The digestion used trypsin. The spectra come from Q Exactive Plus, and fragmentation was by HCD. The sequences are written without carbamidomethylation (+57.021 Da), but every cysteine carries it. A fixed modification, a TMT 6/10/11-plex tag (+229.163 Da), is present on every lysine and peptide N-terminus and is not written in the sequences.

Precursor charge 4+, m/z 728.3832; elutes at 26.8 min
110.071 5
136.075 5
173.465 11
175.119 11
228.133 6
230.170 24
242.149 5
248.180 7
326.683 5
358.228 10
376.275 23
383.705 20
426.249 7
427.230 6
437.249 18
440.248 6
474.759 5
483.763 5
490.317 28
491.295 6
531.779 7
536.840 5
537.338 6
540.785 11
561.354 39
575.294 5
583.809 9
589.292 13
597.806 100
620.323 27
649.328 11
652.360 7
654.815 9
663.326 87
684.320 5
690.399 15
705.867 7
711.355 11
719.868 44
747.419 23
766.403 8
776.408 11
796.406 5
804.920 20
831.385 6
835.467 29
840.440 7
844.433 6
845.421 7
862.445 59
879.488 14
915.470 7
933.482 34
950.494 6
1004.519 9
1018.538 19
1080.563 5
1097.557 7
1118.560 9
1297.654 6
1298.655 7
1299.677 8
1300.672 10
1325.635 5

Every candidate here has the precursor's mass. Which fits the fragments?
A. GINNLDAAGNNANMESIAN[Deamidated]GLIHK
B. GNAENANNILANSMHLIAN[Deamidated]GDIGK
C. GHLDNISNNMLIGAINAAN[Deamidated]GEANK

GHLDNISNNMLIGAINAAN[Deamidated]GEANK, candidate C.

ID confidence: 0.99
Annotated peaks: 110.071 is H immonium, 228.133 is int(NI), 230.170 is cleaved tag, 242.149 is int(IGA), 326.683 is b4(2+), 376.275 is y1, 383.705 is b5(2+), 440.248 is b6(2+), 474.759 is b7-H2O(2+), 483.763 is b7(2+), 490.317 is y2, 531.779 is b8-H2O(2+), 537.338 is b3, 540.785 is b8(2+), 561.354 is y3, 589.292 is b9-NH3(2+), 597.806 is b9(2+), 652.360 is b4, 654.815 is b10-NH3(2+), 663.326 is b10(2+), 690.399 is y4, 711.355 is b11-NH3(2+), 719.868 is b11(2+), 747.419 is y5, 766.403 is b5, 776.408 is b12(2+), 796.406 is b13-NH3(2+), 804.920 is b13(2+), 840.440 is b14(2+), 844.433 is y6-H2O, 845.421 is y6-NH3, 862.445 is y6, 879.488 is b6, 915.470 is y7-H2O, 933.482 is y7, 1004.519 is y8, 1080.563 is b8, 1118.560 is y9, 1297.654 is a10, 1298.655 is a10 isotope, 1325.635 is b10